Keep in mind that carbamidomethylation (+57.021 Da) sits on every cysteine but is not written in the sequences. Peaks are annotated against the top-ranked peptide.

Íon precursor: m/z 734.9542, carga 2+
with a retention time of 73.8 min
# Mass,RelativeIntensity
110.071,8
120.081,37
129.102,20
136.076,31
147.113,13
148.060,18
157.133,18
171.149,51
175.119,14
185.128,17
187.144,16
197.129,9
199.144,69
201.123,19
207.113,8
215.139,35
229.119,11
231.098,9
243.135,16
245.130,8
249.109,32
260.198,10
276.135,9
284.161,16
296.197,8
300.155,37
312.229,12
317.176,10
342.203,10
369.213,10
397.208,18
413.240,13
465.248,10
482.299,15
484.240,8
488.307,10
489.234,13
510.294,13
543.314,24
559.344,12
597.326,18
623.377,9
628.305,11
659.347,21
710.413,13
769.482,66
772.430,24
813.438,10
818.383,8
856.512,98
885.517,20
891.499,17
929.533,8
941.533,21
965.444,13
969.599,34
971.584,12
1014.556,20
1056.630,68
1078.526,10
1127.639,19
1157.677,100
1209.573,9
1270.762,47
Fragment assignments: y1 147.11, y2 260.20, y4 488.31, y5 559.34, y7 769.48, y8 856.51, y9 969.60, y10 1056.63, y11 1157.68, y12 1270.76, b2 199.14, b3 312.23, y1-H2O 129.10, b5-H2O 482.30, a2 171.15, int(LA-CO) 157.13, int(LA) 185.13, int(IT-CO) 187.14, int(IT-H2O) 197.13, int(SI) 201.12, int(IT) 215.14, int(DL) 229.12, int(LAD) 300.16, int(DLI) 342.20, int(SPLA) 369.21, int(PLAD) 397.21, int(LADL) 413.24, int(PLADL) 510.29, int(PLADLI) 623.38
Leading candidate: VVITSISPLADLIK (0.99)
PTMs: none; Elemental formula: C68H121N15O20; Theoretical neutral mass: 1467.8912 Da; Error: +1.8 ppm; Share of listed intensity explained: 62%; Cleavages seen: 10 of 13; Precursor neutral mass: 1467.894 Da

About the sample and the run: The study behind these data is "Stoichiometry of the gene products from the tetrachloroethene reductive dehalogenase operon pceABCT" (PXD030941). The peptides come from proteins digested with trypsin. The experiment used Orbitrap Exploris 480 as its mass spectrometer.